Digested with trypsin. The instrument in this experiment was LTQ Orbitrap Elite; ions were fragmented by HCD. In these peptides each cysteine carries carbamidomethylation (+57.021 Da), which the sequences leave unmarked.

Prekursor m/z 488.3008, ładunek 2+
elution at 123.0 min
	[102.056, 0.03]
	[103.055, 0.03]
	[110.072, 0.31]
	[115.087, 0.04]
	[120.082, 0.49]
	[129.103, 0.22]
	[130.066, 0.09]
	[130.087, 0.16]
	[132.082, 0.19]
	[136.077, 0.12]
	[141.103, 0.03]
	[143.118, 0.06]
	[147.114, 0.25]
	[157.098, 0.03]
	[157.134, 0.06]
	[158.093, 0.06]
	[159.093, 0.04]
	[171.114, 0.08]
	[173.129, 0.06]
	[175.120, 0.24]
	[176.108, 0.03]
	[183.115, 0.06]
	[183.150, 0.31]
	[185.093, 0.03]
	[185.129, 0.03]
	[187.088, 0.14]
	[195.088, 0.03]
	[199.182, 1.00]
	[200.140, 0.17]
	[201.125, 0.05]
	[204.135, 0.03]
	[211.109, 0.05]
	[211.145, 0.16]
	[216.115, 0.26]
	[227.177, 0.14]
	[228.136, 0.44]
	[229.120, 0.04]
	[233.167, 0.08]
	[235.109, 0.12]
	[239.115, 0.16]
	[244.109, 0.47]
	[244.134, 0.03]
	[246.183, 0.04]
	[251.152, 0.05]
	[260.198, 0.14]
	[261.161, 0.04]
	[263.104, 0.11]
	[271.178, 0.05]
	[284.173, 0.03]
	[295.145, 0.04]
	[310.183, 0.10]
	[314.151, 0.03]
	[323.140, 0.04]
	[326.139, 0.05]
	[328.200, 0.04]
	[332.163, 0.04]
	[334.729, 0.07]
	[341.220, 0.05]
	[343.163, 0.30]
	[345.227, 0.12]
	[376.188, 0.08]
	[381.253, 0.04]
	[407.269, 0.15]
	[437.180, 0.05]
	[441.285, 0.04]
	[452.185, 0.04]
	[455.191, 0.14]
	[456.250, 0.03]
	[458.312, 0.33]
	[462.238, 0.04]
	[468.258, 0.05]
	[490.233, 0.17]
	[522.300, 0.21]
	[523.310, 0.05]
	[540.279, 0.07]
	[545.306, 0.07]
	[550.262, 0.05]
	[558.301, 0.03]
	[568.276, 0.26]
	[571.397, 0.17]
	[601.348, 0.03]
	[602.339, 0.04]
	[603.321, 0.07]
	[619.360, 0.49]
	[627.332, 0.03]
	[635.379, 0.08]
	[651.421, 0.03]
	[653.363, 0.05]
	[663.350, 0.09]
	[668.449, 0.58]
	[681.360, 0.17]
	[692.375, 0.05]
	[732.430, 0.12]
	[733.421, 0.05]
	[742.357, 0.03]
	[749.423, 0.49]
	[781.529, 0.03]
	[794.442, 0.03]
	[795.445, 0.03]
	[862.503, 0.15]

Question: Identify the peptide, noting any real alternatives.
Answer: LINLDFLK (prob. 0.99)

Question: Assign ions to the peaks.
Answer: 120.082 imm. F; 129.103 y1-H2O; 130.087 y1-NH3; 147.114 y1; 199.182 a2; 227.177 b2; 260.198 y2; 341.220 b3; 343.163 int NLD; 376.188 int LDF; 407.269 y3; 456.250 int INLD; 490.233 int NLDF; 522.300 y4; 635.379 y5; 749.423 y6; 862.503 y7
Likely co-fragmented peptide: HTSELLLPIIGIR [z=3] - 175.120 y1; 239.115 b2; 345.227 y3; 455.191 b4; 458.312 y4; 568.276 b5; 571.397 y5; 668.449 y6; 681.360 b6; 781.529 y7; 794.442 b7